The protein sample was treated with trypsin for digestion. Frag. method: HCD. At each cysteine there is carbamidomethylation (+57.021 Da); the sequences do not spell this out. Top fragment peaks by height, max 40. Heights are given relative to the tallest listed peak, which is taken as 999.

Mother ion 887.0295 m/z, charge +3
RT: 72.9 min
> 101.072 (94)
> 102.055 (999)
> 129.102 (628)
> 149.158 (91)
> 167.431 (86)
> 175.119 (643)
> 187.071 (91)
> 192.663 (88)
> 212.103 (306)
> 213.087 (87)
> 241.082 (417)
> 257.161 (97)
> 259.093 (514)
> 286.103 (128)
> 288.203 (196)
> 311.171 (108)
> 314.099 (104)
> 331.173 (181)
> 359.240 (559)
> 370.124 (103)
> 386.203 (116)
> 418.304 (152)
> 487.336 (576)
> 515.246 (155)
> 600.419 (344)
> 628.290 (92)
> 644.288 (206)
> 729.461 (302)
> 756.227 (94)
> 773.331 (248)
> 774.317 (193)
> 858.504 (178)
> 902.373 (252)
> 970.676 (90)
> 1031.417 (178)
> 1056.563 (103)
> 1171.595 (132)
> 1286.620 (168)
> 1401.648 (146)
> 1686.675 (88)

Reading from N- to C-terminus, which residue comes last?
Arginine [R].

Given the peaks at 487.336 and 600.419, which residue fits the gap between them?
The distance between the peaks is 113.083, which fits the residue mass of leucine or isoleucine (L/I), 113.084.

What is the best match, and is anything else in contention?
KGAEEEEEEEDDDS[Phospho]EEEIKAIR
Estimated confidence: 99%

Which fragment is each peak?
175.119  y1
288.203  y2
359.240  y3
487.336  y4
600.419  y5
729.461  y6
858.504  y7
257.161  b3
386.203  b4
515.246  b5
644.288  b6
773.331  b7
902.373  b8
1031.417  b9
1056.563  y9-H3PO4
1171.595  y10-H3PO4
1286.620  y11-H3PO4
1401.648  y12-H3PO4
241.082  internal EE-H2O
259.093  internal EE
102.055  immonium E